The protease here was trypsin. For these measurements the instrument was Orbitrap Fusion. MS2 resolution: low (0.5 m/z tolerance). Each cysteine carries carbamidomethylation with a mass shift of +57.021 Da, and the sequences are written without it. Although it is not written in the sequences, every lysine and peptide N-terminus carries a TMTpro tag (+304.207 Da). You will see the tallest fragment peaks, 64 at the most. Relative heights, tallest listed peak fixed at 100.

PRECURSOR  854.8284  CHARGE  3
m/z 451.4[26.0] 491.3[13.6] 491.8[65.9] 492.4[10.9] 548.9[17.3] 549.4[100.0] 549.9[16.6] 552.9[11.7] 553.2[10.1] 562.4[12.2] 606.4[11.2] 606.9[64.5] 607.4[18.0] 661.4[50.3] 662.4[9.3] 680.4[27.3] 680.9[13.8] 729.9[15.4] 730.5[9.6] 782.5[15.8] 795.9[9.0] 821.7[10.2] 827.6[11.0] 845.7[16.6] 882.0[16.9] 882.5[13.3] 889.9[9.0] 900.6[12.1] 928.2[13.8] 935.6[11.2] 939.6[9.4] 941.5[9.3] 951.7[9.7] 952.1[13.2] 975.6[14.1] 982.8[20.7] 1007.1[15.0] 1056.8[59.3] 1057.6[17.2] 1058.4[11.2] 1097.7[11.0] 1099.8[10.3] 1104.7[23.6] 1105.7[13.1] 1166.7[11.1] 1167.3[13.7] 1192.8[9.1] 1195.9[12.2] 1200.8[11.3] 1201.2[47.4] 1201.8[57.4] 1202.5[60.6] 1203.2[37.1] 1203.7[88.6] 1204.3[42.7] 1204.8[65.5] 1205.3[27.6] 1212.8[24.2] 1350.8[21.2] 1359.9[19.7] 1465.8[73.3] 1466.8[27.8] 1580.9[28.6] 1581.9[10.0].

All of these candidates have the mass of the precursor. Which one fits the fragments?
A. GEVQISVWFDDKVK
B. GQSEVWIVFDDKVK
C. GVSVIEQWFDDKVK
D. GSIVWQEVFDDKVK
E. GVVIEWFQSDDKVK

Pick D, GSIVWQEVFDDKVK. How many b and y ions does each candidate match? 17 for A, 18 for B, 17 for C, 23 for D and 13 for E.

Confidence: firm, 99%
Assignments: 451.4 is y1; 982.8 is y3; 491.8 is y3++; 1097.7 is y4; 549.4 is y4++; 1212.8 is y5; 606.9 is y5++; 1359.9 is y6; 680.4 is y6++; 729.9 is y7++; 951.7 is y10++; 562.4 is b3; 661.4 is b4; 975.6 is b6; 1104.7 is b7; 552.9 is b7++; 1203.7 is b8; 1350.8 is b9; 1465.8 is b10; 1580.9 is b11; 1007.1 is b12++; 1056.8 is b13++; 662.4 is b4 M+1; 1105.7 is b7 M+1; 1466.8 is b10 M+1; 1581.9 is b11 M+1